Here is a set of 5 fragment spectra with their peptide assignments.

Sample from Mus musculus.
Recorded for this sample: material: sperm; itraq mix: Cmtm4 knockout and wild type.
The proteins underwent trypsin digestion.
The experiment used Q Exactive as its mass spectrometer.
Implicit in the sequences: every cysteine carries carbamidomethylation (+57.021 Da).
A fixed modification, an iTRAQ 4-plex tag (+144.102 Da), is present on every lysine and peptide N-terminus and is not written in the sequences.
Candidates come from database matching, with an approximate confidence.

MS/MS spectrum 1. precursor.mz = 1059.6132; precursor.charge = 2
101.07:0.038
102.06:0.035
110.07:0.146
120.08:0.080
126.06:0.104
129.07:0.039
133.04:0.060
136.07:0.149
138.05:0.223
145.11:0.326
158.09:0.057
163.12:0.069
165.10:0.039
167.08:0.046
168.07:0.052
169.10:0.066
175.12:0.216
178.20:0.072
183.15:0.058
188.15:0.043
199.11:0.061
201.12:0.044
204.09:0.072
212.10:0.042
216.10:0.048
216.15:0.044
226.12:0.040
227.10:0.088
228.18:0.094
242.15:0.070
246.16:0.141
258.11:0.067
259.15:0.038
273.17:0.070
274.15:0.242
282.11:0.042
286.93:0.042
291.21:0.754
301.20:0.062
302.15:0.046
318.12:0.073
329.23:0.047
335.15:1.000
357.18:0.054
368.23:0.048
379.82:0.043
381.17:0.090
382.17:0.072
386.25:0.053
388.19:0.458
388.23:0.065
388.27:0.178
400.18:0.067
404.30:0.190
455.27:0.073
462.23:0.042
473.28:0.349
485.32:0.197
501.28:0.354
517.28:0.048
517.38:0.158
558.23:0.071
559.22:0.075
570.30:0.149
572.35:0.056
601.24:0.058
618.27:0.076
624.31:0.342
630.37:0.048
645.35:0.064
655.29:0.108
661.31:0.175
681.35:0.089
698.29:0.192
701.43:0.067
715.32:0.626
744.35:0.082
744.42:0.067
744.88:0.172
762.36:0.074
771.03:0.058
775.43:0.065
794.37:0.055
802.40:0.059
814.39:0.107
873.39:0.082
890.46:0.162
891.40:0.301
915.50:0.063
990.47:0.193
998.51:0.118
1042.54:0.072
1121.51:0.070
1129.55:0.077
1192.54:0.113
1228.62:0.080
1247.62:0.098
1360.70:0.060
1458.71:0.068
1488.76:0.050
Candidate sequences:
#1 WDGKDLEDLQILIK - 99%
Elemental formula: C89[13C]9H160N21[15N]3O27
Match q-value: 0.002
Fragment ions: 101.07 is Imm-Q, 102.06 is Imm-E, 145.11 is whole tag, 291.21 is y1, 404.30 is y2, 517.38 is y3, 624.31 is b8^2, 744.88 is b10^2, 775.43 is b4, 890.46 is b5, 1247.62 is b8, 1360.70 is b9, 1488.76 is b10

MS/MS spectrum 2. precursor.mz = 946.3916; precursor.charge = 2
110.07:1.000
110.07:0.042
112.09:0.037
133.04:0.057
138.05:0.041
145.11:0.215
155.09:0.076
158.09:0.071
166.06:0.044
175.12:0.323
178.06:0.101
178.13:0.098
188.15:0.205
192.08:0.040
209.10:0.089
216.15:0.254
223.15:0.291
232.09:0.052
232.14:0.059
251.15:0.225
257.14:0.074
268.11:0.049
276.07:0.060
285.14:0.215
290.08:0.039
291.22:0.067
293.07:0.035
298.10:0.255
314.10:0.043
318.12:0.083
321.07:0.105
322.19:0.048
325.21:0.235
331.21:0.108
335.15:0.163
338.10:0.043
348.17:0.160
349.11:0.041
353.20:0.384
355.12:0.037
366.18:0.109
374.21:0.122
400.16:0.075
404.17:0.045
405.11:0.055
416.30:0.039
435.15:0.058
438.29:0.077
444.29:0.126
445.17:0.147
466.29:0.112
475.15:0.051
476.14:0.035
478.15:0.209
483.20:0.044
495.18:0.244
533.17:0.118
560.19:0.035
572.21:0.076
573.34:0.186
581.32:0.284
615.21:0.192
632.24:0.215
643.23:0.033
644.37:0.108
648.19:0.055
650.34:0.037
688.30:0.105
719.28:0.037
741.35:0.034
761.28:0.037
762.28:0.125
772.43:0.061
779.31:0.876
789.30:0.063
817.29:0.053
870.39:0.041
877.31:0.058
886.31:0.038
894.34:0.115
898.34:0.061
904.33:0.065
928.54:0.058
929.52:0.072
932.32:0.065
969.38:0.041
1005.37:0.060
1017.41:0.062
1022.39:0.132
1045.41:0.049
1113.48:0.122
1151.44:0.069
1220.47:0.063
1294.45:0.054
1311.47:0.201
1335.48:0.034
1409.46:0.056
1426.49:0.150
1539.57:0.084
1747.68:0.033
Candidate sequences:
#1 AHLDCEQDFHCCR - 99%
Elemental formula: C73[13C]3H114N25[15N]O25S3
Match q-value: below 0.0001
Fragment ions: 110.07 is Imm-H, 112.09 is Imm-R-NH3, 133.04 is Imm-C(cam), 145.11 is whole tag, 158.09 is y1-NH3, 175.12 is y1, 188.15 is a1, 216.15 is b1, 223.15 is int(HL-CO), 251.15 is int(HL), 257.14 is int(FH-CO), 276.07 is int(DC), 285.14 is int(FH), 290.08 is int(CE), 293.07 is int(CC-CO), 298.10 is int(HC), 318.12 is y2-NH3, 321.07 is int(CC), 325.21 is a2, 335.15 is y2, 353.20 is b2, 366.18 is int(HLD), 400.16 is int(DFH), 405.11 is int(DCE), 438.29 is a3, 445.17 is int(FHC), 466.29 is b3, 478.15 is y3-NH3, 495.18 is y3, 533.17 is int(DCEQ), 560.19 is int(DFHC), 581.32 is b4, 615.21 is y4-NH3, 632.24 is y4, 741.35 is b5, 761.28 is y11-H2O^2, 762.28 is y5-NH3, 779.31 is y5, 870.39 is b6, 877.31 is y6-NH3, 894.34 is y6, 1005.37 is y7-NH3, 1022.39 is y7, 1113.48 is b8, 1151.44 is y8, 1294.45 is y9-NH3, 1311.47 is y9, 1409.46 is y10-NH3, 1426.49 is y10, 1539.57 is y11

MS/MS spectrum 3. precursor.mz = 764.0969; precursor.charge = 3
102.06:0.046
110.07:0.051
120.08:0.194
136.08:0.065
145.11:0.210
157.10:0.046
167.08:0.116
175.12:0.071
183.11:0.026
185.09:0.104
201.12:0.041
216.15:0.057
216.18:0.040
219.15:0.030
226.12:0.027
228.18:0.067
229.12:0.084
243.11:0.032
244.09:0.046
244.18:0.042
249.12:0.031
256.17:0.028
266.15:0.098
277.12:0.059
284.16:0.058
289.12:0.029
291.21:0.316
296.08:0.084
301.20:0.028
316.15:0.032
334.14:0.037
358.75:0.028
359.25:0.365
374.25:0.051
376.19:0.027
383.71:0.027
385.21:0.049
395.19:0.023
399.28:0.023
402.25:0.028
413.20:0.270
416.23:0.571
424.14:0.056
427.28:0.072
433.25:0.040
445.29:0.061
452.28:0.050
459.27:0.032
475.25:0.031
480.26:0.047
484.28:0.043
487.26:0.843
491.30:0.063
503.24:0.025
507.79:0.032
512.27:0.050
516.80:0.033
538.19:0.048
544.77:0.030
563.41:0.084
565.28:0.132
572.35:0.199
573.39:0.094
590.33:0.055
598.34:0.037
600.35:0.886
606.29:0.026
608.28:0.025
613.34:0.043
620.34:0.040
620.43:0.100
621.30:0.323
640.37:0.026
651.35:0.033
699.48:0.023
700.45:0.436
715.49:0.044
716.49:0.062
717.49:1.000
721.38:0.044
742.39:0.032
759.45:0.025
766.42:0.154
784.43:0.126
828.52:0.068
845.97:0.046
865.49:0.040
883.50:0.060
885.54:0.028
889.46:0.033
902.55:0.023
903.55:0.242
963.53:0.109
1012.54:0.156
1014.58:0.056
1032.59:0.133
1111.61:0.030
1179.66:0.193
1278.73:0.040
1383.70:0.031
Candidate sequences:
#1 VGDAIPSVEVFEGEPGKK - 90%
Elemental formula: C95[13C]9H168N23[15N]3O31
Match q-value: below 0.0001
Fragment ions: 102.06 is Imm-E, 120.08 is Imm-F, 145.11 is whole tag, 157.10 is int(PS-CO), 167.08 is int(PS-H2O), 185.09 is int(PS), 201.12 is int(VE-CO), 216.18 is a1, 229.12 is int(VE), 244.09 is int(GDA), 244.18 is b1, 249.12 is int(FE-CO), 266.15 is int(PSV-H2O), 277.12 is int(FE), 284.16 is int(PSV), 291.21 is y1, 301.20 is b2, 316.15 is int(SVE), 334.14 is int(FEG), 359.25 is y4^2, 376.19 is int(EVF), 413.20 is int(PSVE), 416.23 is b3, 427.28 is int(PGK), 452.28 is y6^2, 459.27 is a4, 487.26 is b4, 507.79 is y7-H2O^2, 512.27 is int(PSVEV), 516.80 is y7^2, 563.41 is y2, 572.35 is a5, 590.33 is y8^2, 600.35 is b5, 620.43 is y3, 699.48 is y4-H2O, 717.49 is y4, 766.42 is b7-H2O, 784.43 is b7, 828.52 is y5-H2O, 845.97 is y13^2, 865.49 is b8-H2O, 883.50 is b8, 885.54 is y6-H2O, 903.55 is y6, 1012.54 is b9, 1014.58 is y7-H2O, 1032.59 is y7, 1111.61 is b10, 1179.66 is y8, 1278.73 is y9

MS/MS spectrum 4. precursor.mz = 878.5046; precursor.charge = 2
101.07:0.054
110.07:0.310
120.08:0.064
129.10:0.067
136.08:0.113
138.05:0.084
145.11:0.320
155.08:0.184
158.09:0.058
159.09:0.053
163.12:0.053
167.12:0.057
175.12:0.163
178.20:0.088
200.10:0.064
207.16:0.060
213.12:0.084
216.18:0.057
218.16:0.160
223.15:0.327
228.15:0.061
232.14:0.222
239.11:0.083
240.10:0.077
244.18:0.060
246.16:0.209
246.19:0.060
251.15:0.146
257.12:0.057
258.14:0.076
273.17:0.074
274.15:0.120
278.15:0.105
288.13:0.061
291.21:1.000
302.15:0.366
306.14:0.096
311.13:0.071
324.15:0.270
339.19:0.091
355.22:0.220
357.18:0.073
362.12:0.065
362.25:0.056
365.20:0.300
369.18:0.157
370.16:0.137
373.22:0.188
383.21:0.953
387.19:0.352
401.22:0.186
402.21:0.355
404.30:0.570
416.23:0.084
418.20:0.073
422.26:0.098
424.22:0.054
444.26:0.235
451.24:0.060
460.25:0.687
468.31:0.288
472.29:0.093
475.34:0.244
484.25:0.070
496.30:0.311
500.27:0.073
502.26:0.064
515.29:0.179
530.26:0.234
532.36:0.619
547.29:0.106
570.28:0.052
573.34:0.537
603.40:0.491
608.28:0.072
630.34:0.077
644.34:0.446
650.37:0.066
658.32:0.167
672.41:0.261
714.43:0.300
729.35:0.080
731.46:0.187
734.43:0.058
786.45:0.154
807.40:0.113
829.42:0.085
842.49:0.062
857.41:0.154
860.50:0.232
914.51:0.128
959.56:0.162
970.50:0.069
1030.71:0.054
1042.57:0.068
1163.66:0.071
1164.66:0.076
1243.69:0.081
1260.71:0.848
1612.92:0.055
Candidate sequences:
#1 THLPGFVEQAGALK - 99%
Elemental formula: C75[13C]6H130N20[15N]2O21
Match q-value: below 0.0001
Fragment ions: 101.07 is Imm-Q, 110.07 is Imm-H, 120.08 is Imm-F, 145.11 is whole tag, 155.08 is int(PG), 200.10 is int(QA), 218.16 is a1, 223.15 is int(HL-CO), 246.16 is b1, 251.15 is int(HL), 257.12 is int(QAG), 291.21 is y1, 302.15 is int(PGF), 355.22 is a2, 357.18 is int(VEQ), 365.20 is b2-H2O, 383.21 is b2, 401.22 is int(PGFV), 404.30 is y2, 468.31 is a3, 475.34 is y3, 496.30 is b3, 530.26 is int(PGFVE), 532.36 is y4, 603.40 is y5, 650.37 is b5, 658.32 is int(PGFVEQ), 714.43 is y6-NH3, 731.46 is y6, 842.49 is y7-H2O, 860.50 is y7, 959.56 is y8, 1163.66 is y10, 1164.66 is y10 13C, 1243.69 is y11-NH3, 1260.71 is y11

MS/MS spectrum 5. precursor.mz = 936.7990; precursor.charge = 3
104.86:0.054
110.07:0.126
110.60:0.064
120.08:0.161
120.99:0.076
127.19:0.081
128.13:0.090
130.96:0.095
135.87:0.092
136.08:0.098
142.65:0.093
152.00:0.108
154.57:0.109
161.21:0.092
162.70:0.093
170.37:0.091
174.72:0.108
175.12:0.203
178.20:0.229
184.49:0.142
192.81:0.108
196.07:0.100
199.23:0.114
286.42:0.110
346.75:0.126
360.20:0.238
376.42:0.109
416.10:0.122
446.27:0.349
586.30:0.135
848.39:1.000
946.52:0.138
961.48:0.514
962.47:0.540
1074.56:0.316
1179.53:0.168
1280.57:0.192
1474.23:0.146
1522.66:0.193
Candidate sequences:
#1 NTPEFDILVIGGGATGCGCALDAVTR - 90%
Elemental formula: C116[13C]3H194N33[15N]O40S2
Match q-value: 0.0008
Fragment ions: 120.08 is Imm-F, 175.12 is y1, 360.20 is b2, 446.27 is y4, 586.30 is b4, 848.39 is b6, 961.48 is b7, 962.47 is y9, 1074.56 is b8, 1179.53 is y11, 1280.57 is y12, 1522.66 is y16